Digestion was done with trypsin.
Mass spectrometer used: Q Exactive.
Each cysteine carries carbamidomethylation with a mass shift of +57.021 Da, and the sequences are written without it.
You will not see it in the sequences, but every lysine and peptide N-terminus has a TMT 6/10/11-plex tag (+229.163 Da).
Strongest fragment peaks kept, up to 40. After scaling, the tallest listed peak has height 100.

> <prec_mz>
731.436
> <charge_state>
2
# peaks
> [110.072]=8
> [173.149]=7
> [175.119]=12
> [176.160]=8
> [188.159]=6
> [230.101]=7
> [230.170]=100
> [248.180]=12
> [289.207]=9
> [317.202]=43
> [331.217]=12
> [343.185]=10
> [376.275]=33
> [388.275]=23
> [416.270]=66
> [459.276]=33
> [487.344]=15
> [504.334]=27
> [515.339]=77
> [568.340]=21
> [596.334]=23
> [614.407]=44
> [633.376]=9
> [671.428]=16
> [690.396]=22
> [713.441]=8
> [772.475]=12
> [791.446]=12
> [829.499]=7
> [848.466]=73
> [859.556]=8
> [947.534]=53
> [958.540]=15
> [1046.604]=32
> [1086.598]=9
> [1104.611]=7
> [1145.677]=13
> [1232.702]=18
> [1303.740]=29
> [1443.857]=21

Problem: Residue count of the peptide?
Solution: Length: 10 residues.

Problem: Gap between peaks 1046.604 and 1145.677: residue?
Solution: The peaks are 99.073 apart, matching valine (V) with residue mass 99.068.

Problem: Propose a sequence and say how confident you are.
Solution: SVVVGTGEQK, confident

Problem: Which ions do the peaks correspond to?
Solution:
m/z 230.170: cleaved tag
m/z 289.207: a1
m/z 317.202: b1
m/z 376.275: y1
m/z 388.275: a2
m/z 416.270: b2
m/z 487.344: a3
m/z 504.334: y2
m/z 515.339: b3
m/z 614.407: b4
m/z 633.376: y3
m/z 671.428: b5
m/z 690.396: y4
m/z 772.475: b6
m/z 791.446: y5
m/z 829.499: b7
m/z 848.466: y6
m/z 947.534: y7
m/z 958.540: b8
m/z 1046.604: y8
m/z 1086.598: b9
m/z 1145.677: y9

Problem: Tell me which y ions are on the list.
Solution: y1, y2, y3, y4, y5, y6, y7, y8 and y9.

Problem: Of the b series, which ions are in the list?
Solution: b1, b2, b3, b4, b5, b6, b7, b8 and b9.